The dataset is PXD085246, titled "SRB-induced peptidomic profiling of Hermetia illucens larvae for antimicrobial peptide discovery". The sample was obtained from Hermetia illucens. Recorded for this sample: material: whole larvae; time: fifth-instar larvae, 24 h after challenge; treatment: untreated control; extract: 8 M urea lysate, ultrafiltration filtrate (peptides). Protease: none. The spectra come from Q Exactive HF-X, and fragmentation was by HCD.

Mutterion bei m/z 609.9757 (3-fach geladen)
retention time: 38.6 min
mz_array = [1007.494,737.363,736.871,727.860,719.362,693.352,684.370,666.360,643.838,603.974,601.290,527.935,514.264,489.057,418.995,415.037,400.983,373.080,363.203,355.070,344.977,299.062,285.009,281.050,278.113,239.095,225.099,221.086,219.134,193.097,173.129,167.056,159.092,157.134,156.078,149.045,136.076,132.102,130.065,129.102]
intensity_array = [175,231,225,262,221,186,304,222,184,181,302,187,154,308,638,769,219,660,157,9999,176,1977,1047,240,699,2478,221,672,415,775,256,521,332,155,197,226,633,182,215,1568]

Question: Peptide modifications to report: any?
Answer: No reportable modification.

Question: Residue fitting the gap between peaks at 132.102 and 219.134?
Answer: The spacing comes out at 87.032. That corresponds to serine (S), residue mass 87.032.

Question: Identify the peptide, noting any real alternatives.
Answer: GYGLKSASWGHGIASHSL
Chance of being right: 0.99

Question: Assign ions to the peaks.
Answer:
- y1, 132.102
- imm Y, 136.076
- imm W, 159.092
- a2, 193.097
- y2, 219.134
- b3, 278.113
- y5, 514.264
- b12^2, 601.290
- p-18^3, 603.974
- y7-18, 666.360
- y7, 684.370
- b14^2, 693.352
- y14^2, 719.362
- b15-18^2, 727.860
- b15^2, 736.871
- b10, 1007.494